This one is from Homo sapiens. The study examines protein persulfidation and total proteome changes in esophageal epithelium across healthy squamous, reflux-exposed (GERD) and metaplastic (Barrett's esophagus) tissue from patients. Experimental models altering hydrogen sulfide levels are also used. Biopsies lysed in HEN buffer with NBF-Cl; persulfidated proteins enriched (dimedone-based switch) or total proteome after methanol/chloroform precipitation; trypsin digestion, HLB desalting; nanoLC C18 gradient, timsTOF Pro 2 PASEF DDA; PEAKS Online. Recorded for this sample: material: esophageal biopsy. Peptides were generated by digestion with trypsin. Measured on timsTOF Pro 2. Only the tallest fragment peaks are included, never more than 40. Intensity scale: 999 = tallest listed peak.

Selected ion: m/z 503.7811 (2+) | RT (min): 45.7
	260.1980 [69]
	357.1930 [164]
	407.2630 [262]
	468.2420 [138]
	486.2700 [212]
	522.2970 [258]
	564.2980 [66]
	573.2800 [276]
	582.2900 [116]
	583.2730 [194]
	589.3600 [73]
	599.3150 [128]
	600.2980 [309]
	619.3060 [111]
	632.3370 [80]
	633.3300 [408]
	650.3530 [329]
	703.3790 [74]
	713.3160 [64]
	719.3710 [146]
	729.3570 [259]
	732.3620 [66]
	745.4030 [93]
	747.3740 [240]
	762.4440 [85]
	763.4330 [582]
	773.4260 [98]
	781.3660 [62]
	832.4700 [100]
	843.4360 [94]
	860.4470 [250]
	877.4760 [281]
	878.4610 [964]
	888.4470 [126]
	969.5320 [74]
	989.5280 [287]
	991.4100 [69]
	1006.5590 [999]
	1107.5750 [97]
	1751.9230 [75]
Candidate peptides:
#1 DKIQDFLK (prob. 0.98)
Mods: none; Calculated monoisotopic mass: 1005.5495 Da; Mass error: -1.8 ppm; Share of listed intensity explained: 56%; Bond coverage: 6 of 7; Protein match: DNA primase large subunit (PRIM2, P49643); Residues: 138-145; Organism: Homo sapiens; Precursor neutral mass: 1005.548 Da; Stretches of unproven order: D1-K2
Ions assigned: y2 (260.1980), y3 (407.2630), y4 (522.2970), y5 (650.3530), y6 (763.4330), b5 (600.2980), b6 (747.3740), b7 (860.4470), y5-H2O (632.3370), y5-NH3 (633.3300), b4-NH3 (468.2420), b5-H2O (582.2900), b5-NH3 (583.2730), b6-H2O (729.3570), b7-NH3 (843.4360), a6 (719.3710), p (1006.5590)